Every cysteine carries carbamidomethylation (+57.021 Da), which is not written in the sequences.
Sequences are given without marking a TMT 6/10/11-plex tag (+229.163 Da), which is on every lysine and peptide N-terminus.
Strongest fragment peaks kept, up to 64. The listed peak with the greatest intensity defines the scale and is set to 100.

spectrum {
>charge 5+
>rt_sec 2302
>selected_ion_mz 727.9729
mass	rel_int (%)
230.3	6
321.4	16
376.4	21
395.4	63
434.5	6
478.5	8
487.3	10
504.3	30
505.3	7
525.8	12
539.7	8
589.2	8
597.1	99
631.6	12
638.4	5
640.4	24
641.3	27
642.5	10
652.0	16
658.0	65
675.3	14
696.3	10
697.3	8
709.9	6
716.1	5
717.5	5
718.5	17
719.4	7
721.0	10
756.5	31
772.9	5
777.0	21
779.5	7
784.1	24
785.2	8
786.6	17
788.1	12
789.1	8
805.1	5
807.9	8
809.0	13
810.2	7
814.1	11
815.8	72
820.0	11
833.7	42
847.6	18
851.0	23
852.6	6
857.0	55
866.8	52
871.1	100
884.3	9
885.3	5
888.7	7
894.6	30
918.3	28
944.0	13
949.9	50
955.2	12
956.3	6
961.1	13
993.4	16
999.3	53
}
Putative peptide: KSDGACDSPSSDKENSSQIAQDHQK 0.99
Theoretical neutral mass: 3634.8305 Da
Error: -0.6 ppm
Bond coverage: 13 of 24
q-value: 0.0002
Observed mass: 3634.828 Da
Order not shown by the fragments: K1-D3, G4-D7, P9-S11, E14-Q18
Assignments: 376.4 is y1, 504.3 is y2, 641.3 is y3, 321.4 is y3++, 756.5 is y4, 884.3 is y5, 478.5 is y6++, 807.9 is y12++, 658.0 is y13+++, 696.3 is y14+++, 786.6 is y17+++, 815.8 is y18+++, 949.9 is y22+++, 395.4 is b3++, 597.1 is b7++, 640.4 is b8++, 833.7 is b12++, 675.3 is b13+++, 857.0 is b18+++, 894.6 is b19+++, 961.1 is b21+++, 999.3 is b22+++, 487.3 is y2-NH3, 505.3 is y2 M+1, 642.5 is y3 M+1, 885.3 is y5 M+1

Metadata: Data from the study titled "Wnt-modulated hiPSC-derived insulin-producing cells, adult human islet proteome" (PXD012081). Sampled organism(s): Homo sapiens. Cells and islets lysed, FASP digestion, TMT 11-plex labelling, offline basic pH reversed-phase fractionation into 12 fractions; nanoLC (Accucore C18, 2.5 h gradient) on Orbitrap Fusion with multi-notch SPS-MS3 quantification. Sample conditions: run type: fraction series; material: hiPSC-derived pancreatic endocrine cells and adult pancreatic islets (mixed in TMT pool); extract: basic pH reversed-phase peptide fraction. Protease for the digest: trypsin. Acquisition details: instrument Orbitrap Fusion, fragmentation CID. Fragments were measured at unit resolution, so match them within 0.5 m/z.